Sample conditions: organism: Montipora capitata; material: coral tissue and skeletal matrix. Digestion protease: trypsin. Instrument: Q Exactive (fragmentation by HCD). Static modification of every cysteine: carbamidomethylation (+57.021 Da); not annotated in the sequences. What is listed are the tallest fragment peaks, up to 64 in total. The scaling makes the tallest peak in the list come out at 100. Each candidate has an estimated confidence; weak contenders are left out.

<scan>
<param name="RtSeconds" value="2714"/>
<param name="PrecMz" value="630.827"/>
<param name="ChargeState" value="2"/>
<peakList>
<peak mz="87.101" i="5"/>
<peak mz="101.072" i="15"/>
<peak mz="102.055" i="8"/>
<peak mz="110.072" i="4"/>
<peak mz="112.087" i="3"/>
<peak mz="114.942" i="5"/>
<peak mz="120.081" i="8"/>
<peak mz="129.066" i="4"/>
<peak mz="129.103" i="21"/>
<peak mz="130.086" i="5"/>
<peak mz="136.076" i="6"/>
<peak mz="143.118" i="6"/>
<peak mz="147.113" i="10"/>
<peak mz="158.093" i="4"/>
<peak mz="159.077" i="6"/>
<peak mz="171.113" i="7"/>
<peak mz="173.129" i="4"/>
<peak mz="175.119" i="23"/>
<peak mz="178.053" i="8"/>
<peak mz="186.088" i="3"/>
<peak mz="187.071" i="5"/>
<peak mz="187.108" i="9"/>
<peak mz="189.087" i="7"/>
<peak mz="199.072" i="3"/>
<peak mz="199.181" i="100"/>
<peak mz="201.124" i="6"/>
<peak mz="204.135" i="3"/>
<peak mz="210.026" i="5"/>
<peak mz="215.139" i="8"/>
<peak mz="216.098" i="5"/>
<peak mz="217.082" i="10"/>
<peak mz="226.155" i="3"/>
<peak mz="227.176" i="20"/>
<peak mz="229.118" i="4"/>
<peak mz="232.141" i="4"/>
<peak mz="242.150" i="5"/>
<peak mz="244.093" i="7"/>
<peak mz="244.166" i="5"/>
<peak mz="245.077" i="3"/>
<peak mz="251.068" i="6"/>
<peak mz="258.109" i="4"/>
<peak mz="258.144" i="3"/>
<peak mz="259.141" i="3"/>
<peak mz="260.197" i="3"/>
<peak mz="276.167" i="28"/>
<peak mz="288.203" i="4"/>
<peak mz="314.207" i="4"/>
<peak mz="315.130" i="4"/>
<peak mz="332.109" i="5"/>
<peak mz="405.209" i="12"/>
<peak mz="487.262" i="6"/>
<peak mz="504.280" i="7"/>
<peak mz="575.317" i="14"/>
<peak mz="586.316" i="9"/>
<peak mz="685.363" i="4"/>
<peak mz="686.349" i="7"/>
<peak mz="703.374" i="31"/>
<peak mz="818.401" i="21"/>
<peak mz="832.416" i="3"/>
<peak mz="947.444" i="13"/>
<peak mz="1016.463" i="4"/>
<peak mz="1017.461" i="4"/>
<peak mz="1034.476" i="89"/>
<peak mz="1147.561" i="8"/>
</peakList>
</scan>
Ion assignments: 199.18 a2, 1034.48 y9, 703.37 y6, 276.17 y2, 175.12 y1, 818.40 y7, 227.18 b2, 101.07 imm(Q), 575.32 y5, 947.44 y8, 405.21 y3, 217.08 internal SE, 102.06 imm(E), 1147.56 y10, 686.35 y6-NH3, 171.11 internal AV, 504.28 y4, 189.09 internal SE-CO, 244.09 internal DQ, 143.12 internal AV-CO, 201.12 internal IS, 332.11 internal SED, 216.10 internal DQ-CO, 229.12 internal VE, 158.09 y1-NH3, 1017.46 y9-H2O isotope, 685.36 y6-H2O, 1016.46 y9-H2O, 173.13 internal IS-CO, 315.13 internal DQA, 314.21 b3, 199.07 internal SE-H2O, 245.08 internal ED, 259.14 y2-NH3, 112.09 imm(R-NH3)
Sequences that fit:
* IISEDQAVETR, probability 0.99
Theoretical neutral mass: 1259.6357 Da
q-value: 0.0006
Observed mass: 1259.639 Da
Order not fixed by the main ion series: none